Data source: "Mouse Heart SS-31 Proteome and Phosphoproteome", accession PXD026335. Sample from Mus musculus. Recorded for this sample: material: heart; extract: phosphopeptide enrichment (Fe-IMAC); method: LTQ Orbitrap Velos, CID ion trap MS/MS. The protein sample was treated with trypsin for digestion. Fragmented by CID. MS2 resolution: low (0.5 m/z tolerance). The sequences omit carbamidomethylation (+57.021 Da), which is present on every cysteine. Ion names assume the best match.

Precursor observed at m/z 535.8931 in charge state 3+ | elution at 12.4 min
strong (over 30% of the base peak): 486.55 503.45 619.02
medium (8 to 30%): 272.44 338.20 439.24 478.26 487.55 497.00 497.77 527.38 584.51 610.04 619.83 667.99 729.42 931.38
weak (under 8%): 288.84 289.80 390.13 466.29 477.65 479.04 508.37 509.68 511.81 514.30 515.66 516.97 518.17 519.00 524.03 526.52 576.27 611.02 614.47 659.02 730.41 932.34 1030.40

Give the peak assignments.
[(439.24, "y3"), (576.27, "y4"), (288.84, "y4 2+"), (338.20, "y5 2+"), (497.00, "y8 2+"), (614.47, "b5"), (729.42, "b6"), (931.38, "b8"), (466.29, "b8 2+"), (1030.40, "b9"), (584.51, "b10 2+"), (667.99, "b11 2+"), (478.26, "y4-H3PO4"), (619.02, "b11-H3PO4 2+"), (503.45, "precursor-H3PO4 3+"), (730.41, "b6 13C"), (932.34, "b8 13C")]

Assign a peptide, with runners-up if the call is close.
LNRDDDSDVHS(ph)PR
Confidence: high

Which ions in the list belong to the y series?
y3, y4, y5 and y8.

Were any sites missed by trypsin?
1, after R3.

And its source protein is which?
Sorbin and SH3 domain-containing protein 1 (Sorbs1, Q62417), residues 240 to 252.

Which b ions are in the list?
b5, b6, b8, b9, b10 and b11.